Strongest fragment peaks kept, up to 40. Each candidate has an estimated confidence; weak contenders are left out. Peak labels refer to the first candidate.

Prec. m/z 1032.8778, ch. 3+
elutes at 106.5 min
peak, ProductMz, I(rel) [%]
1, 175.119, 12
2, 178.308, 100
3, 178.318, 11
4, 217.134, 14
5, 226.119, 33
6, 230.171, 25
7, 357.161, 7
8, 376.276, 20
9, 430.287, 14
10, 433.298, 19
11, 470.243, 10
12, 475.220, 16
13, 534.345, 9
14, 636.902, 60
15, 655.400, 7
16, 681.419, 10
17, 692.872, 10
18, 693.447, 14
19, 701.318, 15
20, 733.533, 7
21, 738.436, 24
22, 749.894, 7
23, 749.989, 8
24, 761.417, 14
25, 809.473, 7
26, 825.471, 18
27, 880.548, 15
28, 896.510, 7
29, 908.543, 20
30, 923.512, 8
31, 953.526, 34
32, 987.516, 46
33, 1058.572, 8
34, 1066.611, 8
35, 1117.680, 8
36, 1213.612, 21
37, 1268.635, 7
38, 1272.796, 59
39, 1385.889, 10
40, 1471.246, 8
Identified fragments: 376.276 -> y1 +K(tmt) | 433.298 -> y2 +G | 534.345 -> y3 +T | 681.419 -> y4 +F | 738.436 -> y5 +G | 825.471 -> y6 +S | 896.510 -> y7 +A | 953.526 -> y8 +G | 1066.611 -> y9 +L | 987.516 -> b6 | 1213.612 -> b8 +PE | 923.512 -> b6-CH4SO | 475.220 -> PVYD internal | 701.318 -> PEPVYD internal | 230.171 -> cleaved tag
Candidates:
#1 (ac)-M(ox)NPTQK(tmt)PEPVYDMVILGASGFTGK(tmt) (confidence 90%)
PTMs: acetylation on the N-terminus, oxidation on M1, a TMT 6/10/11-plex tag on K6 and a TMT 6/10/11-plex tag on K24; Formula: C133[13C]8H224N30[15N]2O41S2; Explained intensity: 37%; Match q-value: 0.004; Protein's organism: Arabidopsis thaliana; Stretches of unproven order: M1-K6, P7-E8, P9-I15

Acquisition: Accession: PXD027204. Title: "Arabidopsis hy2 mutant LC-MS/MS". Sample: Arabidopsis thaliana. Sample conditions: strain: Col-4; material: seedlings; genotype: wild type; medium: half-strength Murashige and Skoog, 1% sucrose, agar; fraction: 5. Digested with trypsin. Which instrument and fragmentation? Orbitrap Fusion Lumos and HCD.